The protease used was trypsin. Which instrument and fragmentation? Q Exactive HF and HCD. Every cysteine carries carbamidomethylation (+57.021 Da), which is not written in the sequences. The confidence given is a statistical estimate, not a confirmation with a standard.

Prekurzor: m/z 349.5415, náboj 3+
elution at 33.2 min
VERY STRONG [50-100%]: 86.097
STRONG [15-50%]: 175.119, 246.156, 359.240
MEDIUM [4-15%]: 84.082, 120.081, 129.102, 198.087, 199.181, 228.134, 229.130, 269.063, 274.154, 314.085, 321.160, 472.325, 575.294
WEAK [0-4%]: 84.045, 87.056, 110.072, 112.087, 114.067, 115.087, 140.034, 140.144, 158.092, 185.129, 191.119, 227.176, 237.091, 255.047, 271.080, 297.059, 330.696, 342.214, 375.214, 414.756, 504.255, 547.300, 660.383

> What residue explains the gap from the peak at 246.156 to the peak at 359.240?
Gap: 113.084 | Match: leucine or isoleucine (L/I) | Residue mass: 113.084

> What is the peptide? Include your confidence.
AFREAILAR (confidence 99%)

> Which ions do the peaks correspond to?
175.12 → y1
246.16 → y2
359.24 → y3
472.33 → y4
414.76 → y7 2+
375.21 → b3
504.26 → b4
575.29 → b5
158.09 → y1-NH3
229.13 → y2-NH3
342.21 → y3-NH3
191.12 → a2
547.30 → a5
185.13 → int AI
199.18 → int IL-CO
227.18 → int IL
84.05 → immonium E-H2O
86.10 → immonium L/I
112.09 → immonium R-NH3
120.08 → immonium F

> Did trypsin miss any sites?
The chain stayed uncut after R3, which makes 1.

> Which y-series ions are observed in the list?
y1, y2, y3, y4 and y7.

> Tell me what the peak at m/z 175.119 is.
m/z 175.119 corresponds to y1, i.e. the last residue (R), charge 1+.